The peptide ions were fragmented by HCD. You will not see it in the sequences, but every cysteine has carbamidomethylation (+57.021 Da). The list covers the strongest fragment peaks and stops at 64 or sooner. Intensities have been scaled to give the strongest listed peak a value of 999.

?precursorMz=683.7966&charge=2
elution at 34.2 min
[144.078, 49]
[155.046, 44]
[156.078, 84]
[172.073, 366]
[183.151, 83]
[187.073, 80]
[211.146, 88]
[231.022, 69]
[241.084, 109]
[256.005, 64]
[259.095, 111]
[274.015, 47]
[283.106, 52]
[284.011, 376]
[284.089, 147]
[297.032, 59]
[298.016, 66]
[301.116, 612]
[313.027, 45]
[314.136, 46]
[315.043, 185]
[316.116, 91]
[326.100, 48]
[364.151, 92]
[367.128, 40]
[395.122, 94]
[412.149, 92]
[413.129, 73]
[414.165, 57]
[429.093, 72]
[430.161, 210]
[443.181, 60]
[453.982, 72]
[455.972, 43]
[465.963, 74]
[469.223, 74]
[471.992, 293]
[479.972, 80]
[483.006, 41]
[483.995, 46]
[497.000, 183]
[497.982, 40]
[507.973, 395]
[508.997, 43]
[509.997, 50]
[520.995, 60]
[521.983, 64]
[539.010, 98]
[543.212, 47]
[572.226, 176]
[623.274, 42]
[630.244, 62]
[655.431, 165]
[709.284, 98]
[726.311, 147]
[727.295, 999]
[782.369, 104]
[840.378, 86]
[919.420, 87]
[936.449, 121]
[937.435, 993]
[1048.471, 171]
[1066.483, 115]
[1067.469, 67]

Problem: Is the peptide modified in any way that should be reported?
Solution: No, none to report.

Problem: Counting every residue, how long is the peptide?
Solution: It has 12 residues.

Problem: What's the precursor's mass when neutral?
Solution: 1365.579 Da, i.e. (m/z − 1.00728) × 2.

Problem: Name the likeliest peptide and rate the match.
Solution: NGEEPLPSEEEH
How sure: 0.99

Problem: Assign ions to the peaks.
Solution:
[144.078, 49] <a2>
[155.046, 44] <b2-17>
[156.078, 84] <y1>
[172.073, 366] <b2>
[183.151, 83] <PL-28 internal>
[187.073, 80] <GE internal>
[211.146, 88] <PL internal>
[231.022, 69] <?>
[241.084, 109] <EE-18 internal>
[256.005, 64] <?>
[259.095, 111] <EE internal>
[274.015, 47] <?>
[283.106, 52] <b3-18>
[284.011, 376] <?>
[284.089, 147] <b3-17>
[297.032, 59] <?>
[298.016, 66] <?>
[301.116, 612] <b3>
[313.027, 45] <?>
[314.136, 46] <PSE internal>
[315.043, 185] <?>
[316.116, 91] <GEE internal>
[326.100, 48] <?>
[364.151, 92] <y6(2+)>
[367.128, 40] <?>
[395.122, 94] <?>
[412.149, 92] <b4-18>
[413.129, 73] <b4-17>
[414.165, 57] <y3>
[429.093, 72] <?>
[430.161, 210] <b4>
[443.181, 60] <PSEE internal>
[453.982, 72] <?>
[455.972, 43] <?>
[465.963, 74] <?>
[469.223, 74] <y8(2+)>
[471.992, 293] <?>
[479.972, 80] <?>
[483.006, 41] <?>
[483.995, 46] <?>
[497.000, 183] <?>
[497.982, 40] <?>
[507.973, 395] <?>
[508.997, 43] <?>
[509.997, 50] <?>
[520.995, 60] <?>
[521.983, 64] <?>
[539.010, 98] <?>
[543.212, 47] <y4>
[572.226, 176] <PSEEE internal>
[623.274, 42] <b6-17>
[630.244, 62] <y5>
[655.431, 165] <?>
[709.284, 98] <y6-18>
[726.311, 147] <?>
[727.295, 999] <y6>
[782.369, 104] <?>
[840.378, 86] <y7>
[919.420, 87] <y8-18>
[936.449, 121] <?>
[937.435, 993] <y8>
[1048.471, 171] <y9-18>
[1066.483, 115] <y9>
[1067.469, 67] <?>

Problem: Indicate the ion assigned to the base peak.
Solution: The identity of the m/z 727.295 peak is y6: the last 6 residues (PSEEEH), charge 1+.

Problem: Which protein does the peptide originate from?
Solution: Calcium/calmodulin-dependent protein kinase kinase 1 (CAMKK1, Q8N5S9), residues 412 to 423.

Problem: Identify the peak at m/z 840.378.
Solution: Peak at m/z 840.378, assigned y7: the last 7 residues (LPSEEEH), charge 1+.

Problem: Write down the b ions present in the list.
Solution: b2, b3 and b4.